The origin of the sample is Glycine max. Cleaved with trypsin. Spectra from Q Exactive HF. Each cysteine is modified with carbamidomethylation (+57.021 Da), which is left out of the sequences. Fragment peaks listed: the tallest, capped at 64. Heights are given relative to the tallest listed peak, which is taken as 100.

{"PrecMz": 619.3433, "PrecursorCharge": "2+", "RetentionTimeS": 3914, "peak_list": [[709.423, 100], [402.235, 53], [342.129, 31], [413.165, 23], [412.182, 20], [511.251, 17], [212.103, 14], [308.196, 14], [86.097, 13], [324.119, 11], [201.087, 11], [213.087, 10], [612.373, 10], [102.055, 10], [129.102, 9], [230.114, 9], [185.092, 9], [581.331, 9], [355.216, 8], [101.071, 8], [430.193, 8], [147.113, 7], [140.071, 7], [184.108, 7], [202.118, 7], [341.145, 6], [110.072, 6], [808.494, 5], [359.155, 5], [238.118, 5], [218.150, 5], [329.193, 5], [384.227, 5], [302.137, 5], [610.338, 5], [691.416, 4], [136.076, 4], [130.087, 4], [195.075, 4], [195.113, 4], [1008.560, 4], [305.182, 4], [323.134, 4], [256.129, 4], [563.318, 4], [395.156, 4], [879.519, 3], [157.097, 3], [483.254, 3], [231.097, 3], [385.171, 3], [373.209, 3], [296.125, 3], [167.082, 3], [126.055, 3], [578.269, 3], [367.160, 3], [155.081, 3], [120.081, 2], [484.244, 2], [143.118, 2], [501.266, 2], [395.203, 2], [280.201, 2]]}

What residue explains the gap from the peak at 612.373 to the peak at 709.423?
The step is 97.050; proline (P) has residue mass 97.053 and matches it.

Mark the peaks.
86.10 -> imm(L/I), 101.07 -> a1, 102.06 -> imm(E), 129.10 -> y1-H2O, 130.09 -> y1-NH3, 147.11 -> y1, 157.10 -> PS-CO internal, 167.08 -> PS-H2O internal, 185.09 -> PS internal, 195.11 -> PP internal, 201.09 -> EA internal, 202.12 -> a2, 212.10 -> b2-H2O, 213.09 -> b2-NH3, 218.15 -> y2, 230.11 -> b2, 231.10 -> TE internal, 238.12 -> PSA-H2O internal, 256.13 -> PSA internal, 302.14 -> TEA internal, 305.18 -> y3, 308.20 -> PPI internal, 341.15 -> b3-H2O, 342.13 -> b3-NH3, 355.22 -> y7^2, 359.16 -> b3, 384.23 -> y4-H2O, 402.24 -> y4, 412.18 -> b4-H2O, 413.17 -> b4-NH3, 430.19 -> b4, 511.25 -> b5-H2O, 563.32 -> PPIPSA internal, 610.34 -> p-H2O^2, 612.37 -> y6, 691.42 -> y7-H2O, 709.42 -> y7, 808.49 -> y8

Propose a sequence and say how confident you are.
QTEAVPPIPSAK
How sure: firm, 99%